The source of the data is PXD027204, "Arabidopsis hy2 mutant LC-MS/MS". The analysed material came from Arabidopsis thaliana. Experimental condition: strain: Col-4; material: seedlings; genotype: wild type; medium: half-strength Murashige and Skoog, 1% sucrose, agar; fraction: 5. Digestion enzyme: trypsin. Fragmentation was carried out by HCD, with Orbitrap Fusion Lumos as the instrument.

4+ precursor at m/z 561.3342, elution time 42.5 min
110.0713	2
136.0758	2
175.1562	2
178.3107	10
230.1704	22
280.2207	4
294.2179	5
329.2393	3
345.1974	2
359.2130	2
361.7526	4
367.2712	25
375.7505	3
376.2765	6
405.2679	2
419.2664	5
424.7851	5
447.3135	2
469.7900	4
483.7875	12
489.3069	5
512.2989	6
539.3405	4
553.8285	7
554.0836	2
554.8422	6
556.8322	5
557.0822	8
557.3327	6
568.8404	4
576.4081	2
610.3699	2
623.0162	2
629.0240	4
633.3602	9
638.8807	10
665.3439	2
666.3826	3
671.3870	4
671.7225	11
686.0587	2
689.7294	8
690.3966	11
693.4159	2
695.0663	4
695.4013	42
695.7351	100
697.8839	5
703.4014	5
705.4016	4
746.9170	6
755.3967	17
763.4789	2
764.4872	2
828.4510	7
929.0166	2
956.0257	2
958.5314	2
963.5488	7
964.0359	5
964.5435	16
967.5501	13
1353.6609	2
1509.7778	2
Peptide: [TMT6plex]-K[TMT6plex]YSEGLEEDK[TMT6plex]K[TMT6plex]
P(correct): 0.99
Modified residues: a TMT 6/10/11-plex tag on the N-terminus, a TMT 6/10/11-plex tag on K1, a TMT 6/10/11-plex tag on K10 and a TMT 6/10/11-plex tag on K11; Share of listed intensity explained: 39%; Source protein: Small ribosomal subunit protein uS3c (rps3, P56798); Location: 28-38; Protein's organism: Arabidopsis thaliana; Neutral mass: 2241.308 Da
Fragment annotation: 136.0758 [imm. Y]; 230.1704 [cleaved tag]; 294.2179 [b1++]; 367.2712 [y2++]; 375.7505 [b2++]; 376.2765 [y1]; 419.2664 [b3++]; 424.7851 [y3++]; 483.7875 [b4++]; 489.3069 [y4++]; 512.2989 [b5++]; 553.8285 [y5++]; 556.8322 [precursor-H2O++++]; 557.0822 [precursor-NH3++++]; 557.3327 [precursor-NH3++++ isotope]; 568.8404 [b6++]; 610.3699 [y6++]; 623.0162 [b10+++]; 633.3602 [b7++]; 638.8807 [y7++]; 697.8839 [b8++]; 703.4014 [y8++]; 746.9170 [y9++]; 755.3967 [b9++]; 828.4510 [y10++]; 1509.7778 [b9]